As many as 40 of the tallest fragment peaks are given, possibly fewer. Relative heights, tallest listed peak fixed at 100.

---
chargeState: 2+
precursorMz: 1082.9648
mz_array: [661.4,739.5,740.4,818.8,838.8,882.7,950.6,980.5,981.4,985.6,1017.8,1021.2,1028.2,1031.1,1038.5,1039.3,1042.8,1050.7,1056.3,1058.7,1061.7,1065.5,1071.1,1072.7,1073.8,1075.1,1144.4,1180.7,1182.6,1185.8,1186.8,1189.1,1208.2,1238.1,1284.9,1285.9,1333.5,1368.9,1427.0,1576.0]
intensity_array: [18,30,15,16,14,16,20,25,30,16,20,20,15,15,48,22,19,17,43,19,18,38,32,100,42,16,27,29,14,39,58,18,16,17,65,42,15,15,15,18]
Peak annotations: y7 = 739.5; y9 +FV = 985.6; y10 +S = 1072.7; y11 +I = 1185.8; y12 +V = 1284.9; b6 = 661.4; b9 +GYV = 980.5; b11 +IS = 1180.7; y7 iso1 = 740.4; y10 iso1 = 1073.8; y12 iso1 = 1285.9
Potential peptides:
#1 DADEDDGYVISFVYDEGAGK	fairly high
Elemental formula: C94H133N21O38
Precursor error: +1.4 ppm
Explained intensity: 39%
Bond coverage: 6 of 19
Source protein: carotenoid 9,10-dioxygenase (CCD1A-1, D8QUS2)
Protein positions: 487-506
Stretches of unproven order: D1-D6, G7-Y8, F12-V13, Y14-K20

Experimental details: The specimen is from Selaginella moellendorffii. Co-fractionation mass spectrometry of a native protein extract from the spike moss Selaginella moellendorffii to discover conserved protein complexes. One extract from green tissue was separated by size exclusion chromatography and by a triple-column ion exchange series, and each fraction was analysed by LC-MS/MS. Sample conditions: run type: fraction series; material: green tissue; extract: native protein extract, size exclusion chromatography; fraction: SEC fraction 03. Digestion: trypsin. Instrument of acquisition: Orbitrap Fusion Lumos. Fragment tolerance: 0.5 m/z.